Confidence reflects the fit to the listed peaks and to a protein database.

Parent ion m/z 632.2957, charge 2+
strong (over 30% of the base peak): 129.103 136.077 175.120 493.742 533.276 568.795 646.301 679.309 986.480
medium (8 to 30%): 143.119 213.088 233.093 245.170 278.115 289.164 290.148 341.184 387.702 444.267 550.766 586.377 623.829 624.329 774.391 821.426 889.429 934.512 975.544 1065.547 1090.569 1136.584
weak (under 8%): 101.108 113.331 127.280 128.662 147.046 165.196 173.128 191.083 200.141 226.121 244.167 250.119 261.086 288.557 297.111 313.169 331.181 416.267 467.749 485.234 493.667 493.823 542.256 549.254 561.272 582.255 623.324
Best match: YNPDKPMENR [99%]
Calculated monoisotopic mass: 1262.5714 Da; Mass error: +4.3 ppm; Matched intensity: 50%; Neutral mass: 1262.577 Da; Peptide ends: one end was not made by the enzyme; Residues whose order the peaks leave open: M7-E8
Assignments: immonium K = 101.108 | immonium Y = 136.077 | y1 = 175.120 | int. PD = 213.088 | a2 = 250.119 | b2-NH3 = 261.086 | b2 = 278.115 | y2 = 289.164 | int. PDK = 341.184 | y6²⁺ = 387.702 | y8-NH3²⁺ = 485.234 | y8²⁺ = 493.742 | y9-NH3²⁺ = 542.256 | y4 = 549.254 | y9²⁺ = 550.766 | y5 = 646.301 | y6 = 774.391 | y7 = 889.429 | y8 = 986.480

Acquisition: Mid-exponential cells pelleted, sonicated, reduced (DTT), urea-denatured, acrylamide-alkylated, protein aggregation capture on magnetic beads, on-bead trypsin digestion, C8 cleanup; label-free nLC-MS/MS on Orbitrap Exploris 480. Conditions of this sample: material: cells; genotype: wild type; treatment: electron donor: ethanol; dose: 20 mM; medium: sulfate basal medium with cobalt and vitamin B12; time: mid-exponential phase. Proteins were proteolysed with trypsin. Spectra from Orbitrap Exploris 480, fragmentation method HCD.